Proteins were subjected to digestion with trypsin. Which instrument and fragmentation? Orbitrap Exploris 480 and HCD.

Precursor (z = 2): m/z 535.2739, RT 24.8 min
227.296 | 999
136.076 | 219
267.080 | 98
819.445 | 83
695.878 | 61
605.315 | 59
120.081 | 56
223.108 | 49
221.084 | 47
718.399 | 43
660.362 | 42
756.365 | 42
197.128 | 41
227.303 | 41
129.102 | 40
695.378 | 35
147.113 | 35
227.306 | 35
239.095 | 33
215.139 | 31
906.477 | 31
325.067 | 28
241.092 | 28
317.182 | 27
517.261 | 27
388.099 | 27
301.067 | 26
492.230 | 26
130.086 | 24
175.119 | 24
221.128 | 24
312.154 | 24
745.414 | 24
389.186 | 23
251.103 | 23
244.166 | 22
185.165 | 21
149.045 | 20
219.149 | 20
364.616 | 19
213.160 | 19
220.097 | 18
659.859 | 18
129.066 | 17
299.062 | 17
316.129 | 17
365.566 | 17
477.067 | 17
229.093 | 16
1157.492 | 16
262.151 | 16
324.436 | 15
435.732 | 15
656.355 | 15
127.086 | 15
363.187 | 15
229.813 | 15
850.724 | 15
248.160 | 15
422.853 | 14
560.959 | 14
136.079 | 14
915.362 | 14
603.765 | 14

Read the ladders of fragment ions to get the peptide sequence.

The precursor ion at m/z 535.2739 carries charge 2+, so its neutral mass is 1068.533 Da.

y ladder from the C-terminus, baseline water + proton = 19.018:
y1 147.113: +128.095 = K
y3 363.187: +216.074 = a gap that fits C + L/I, or D + T, or E + S (order open)
y4 492.230: +129.043 = E
y5 605.315: +113.085 = L/I
y6 718.399: +113.084 = L/I
y7 819.445: +101.046 = T
y8 906.477: +87.032 = S
Delta (MH+ - last y): 163.06 = Y

So far the sequence reads YSTLLE{216.074}K, with masses in place of the unread parts. Leu and Ile weigh the same, so both are written L.

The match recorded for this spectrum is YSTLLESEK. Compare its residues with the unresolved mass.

216.074 Da is SE, whose residues add up to 216.075.
Total: 1068.534 Da calculated, 1068.533 Da from the precursor.

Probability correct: 99%
Matched peaks:
immonium Y 136.076
y7 819.445
y5 605.315
a2 223.108
y6 718.399
y1-H2O 129.102
y1 147.113
y8 906.477
y4 492.230
y1-NH3 130.086
b2 251.103
y3 363.187